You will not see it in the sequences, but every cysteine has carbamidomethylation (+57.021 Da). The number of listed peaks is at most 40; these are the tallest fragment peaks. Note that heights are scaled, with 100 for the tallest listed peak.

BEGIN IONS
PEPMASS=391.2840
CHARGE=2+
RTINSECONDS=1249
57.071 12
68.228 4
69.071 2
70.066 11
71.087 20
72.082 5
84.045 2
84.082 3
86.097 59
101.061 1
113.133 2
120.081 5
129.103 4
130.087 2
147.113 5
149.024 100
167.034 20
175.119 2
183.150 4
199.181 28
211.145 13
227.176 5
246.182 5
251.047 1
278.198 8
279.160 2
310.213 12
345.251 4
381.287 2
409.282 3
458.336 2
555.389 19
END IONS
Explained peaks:
147.113  y1
246.182  y2
345.251  y3
458.336  y4
555.389  y5
278.198  y5^2
227.176  b2
129.103  y1-H2O
130.087  y1-NH3
199.181  a2
183.150  int IP-CO
211.145  int IP
310.213  int PLV
409.282  int PLVV
70.066  imm. P
72.082  imm. V
84.082  imm. K-NH3
86.097  imm. L/I
Best hit: IIPLVVK
Probability: 0.40
Close rivals: LIPLVVK, probability 0.40
Precursor neutral mass: 780.553 Da

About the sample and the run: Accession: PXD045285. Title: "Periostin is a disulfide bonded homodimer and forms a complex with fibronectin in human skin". Organism of origin: Homo sapiens. Sample details: material: skin; fraction: lower gel band. Proteins were subjected to digestion with trypsin. Fragment spectra were generated by HCD and measured on Orbitrap Eclipse.